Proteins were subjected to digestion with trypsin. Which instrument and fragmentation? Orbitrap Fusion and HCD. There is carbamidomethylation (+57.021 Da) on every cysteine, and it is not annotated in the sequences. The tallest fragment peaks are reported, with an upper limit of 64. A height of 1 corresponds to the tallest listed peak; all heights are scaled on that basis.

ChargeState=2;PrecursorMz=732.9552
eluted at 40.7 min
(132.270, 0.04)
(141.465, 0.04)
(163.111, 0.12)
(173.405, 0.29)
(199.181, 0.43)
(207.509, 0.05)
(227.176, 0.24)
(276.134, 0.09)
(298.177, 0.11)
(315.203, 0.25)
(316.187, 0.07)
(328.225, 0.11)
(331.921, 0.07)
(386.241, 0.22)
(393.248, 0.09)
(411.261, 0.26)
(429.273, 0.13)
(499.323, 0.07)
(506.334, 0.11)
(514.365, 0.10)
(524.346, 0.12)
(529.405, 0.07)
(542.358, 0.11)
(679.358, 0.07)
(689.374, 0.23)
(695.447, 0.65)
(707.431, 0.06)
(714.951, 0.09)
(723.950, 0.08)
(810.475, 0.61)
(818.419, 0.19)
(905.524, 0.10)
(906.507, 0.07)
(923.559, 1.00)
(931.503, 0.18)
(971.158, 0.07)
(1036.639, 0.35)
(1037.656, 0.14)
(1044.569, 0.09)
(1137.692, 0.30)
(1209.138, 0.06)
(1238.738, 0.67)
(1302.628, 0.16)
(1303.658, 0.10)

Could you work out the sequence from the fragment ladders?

In neutral form, the 2+ precursor at m/z 732.9552 has a mass of 1463.896 Da.

y ladder, read from the C-terminal end, beginning with water plus a proton (19.018):
y 315.203: +296.185 = an unresolved gap
y 386.241: +71.038 = A
y 499.323: +113.082 = L/I
y 695.447: +196.124 = perhaps P + V (order unknown)
y 810.475: +115.028 = D
y 923.559: +113.084 = L/I
y 1036.639: +113.080 = L/I
y 1137.692: +101.053 = T
y 1238.738: +101.046 = T
Interval from the last y ion to the full peptide (MH+): 226.17 = possibly L/I + L/I

Take a proton (1.007) as the start and read the b series from the N-terminus:
b2 227.176: +226.169 = possibly L/I + L/I
b3 328.225: +101.049 = T
b4 429.273: +101.048 = T
b5 542.358: +113.085 = L/I

Result: [gap 226.169]TTLLD[gap 196.124]LA[gap 296.185], incomplete where a mass is shown. I and L are not distinguished.

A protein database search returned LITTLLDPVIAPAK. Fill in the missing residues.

226.169: LI, 226.168 by calculation
196.124: PV, 196.121 by calculation
296.185: PAK, 296.185 by calculation
Whole peptide: calculated 1463.896 Da, measured 1463.896.

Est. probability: 0.99
Assigned peaks: a2 (199.181), b2 (227.176), y3-NH3 (298.177), y3 (315.203), internal ITT (316.187), b3 (328.225), y4 (386.241), b4-H2O (411.261), b4 (429.273), y5 (499.323), a5 (514.365), b5-H2O (524.346), b5 (542.358), y7 (695.447), precursor-H2O++ (723.950), y8 (810.475), y9 (923.559), y10 (1036.639), y11 (1137.692), y12 (1238.738)